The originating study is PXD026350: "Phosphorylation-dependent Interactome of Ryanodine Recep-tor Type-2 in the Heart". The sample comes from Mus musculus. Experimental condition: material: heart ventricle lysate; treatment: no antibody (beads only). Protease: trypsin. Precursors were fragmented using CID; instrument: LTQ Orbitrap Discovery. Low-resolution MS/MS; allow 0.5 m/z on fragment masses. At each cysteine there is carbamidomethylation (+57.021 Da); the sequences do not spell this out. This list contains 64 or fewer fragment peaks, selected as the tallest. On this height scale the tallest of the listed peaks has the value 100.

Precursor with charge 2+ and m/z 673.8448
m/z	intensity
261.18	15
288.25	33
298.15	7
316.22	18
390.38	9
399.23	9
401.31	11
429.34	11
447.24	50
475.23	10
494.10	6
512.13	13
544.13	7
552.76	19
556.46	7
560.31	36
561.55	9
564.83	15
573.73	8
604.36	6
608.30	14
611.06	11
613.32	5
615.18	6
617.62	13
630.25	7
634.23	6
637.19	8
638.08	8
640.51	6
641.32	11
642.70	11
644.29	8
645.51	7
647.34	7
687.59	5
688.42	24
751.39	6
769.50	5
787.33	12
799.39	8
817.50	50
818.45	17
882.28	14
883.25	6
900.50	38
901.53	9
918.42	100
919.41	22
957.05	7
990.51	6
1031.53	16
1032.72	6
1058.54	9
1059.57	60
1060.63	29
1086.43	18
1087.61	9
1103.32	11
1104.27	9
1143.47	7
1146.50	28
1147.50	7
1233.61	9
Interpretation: ISDLTEQLGEGGK
Posterior probability: 99%
Elemental formula: C56H95N15O23
Intensity explained: 63%
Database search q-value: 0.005
Source protein: Myosin-6 (Myh6, Q02566)
Position in protein: 1511-1523
Protein's organism: Mus musculus
Termini: one end was not made by the enzyme
Order taken from the database: G9-E10, G12-K13
Fragment matches:
261.18	15	y3
288.25	33	a3
298.15	7	b3-H2O
316.22	18	b3
390.38	9	?
399.23	9	?
401.31	11	a4
429.34	11	b4
447.24	50	y5
475.23	10	?
494.10	6	?
512.13	13	?
544.13	7	?
552.76	19	?
556.46	7	?
560.31	36	y6
561.55	9	?
564.83	15	y11-H2O++
573.73	8	y11++
604.36	6	?
608.30	14	?
611.06	11	?
613.32	5	?
615.18	6	?
617.62	13	?
630.25	7	?
634.23	6	?
637.19	8	?
638.08	8	?
640.51	6	?
641.32	11	b6-H2O
642.70	11	?
644.29	8	?
645.51	7	?
647.34	7	?
687.59	5	?
688.42	24	y7
751.39	6	?
769.50	5	b7-H2O
787.33	12	b7
799.39	8	y8-H2O
817.50	50	y8
818.45	17	y8 isotope
882.28	14	?
883.25	6	?
900.50	38	b8
901.53	9	b8 isotope
918.42	100	y9
919.41	22	y9 isotope
957.05	7	?
990.51	6	?
1031.53	16	y10
1032.72	6	y10 isotope
1058.54	9	a10
1059.57	60	?
1060.63	29	?
1086.43	18	b10
1087.61	9	b10 isotope
1103.32	11	?
1104.27	9	?
1143.47	7	b11
1146.50	28	y11
1147.50	7	y11 isotope
1233.61	9	y12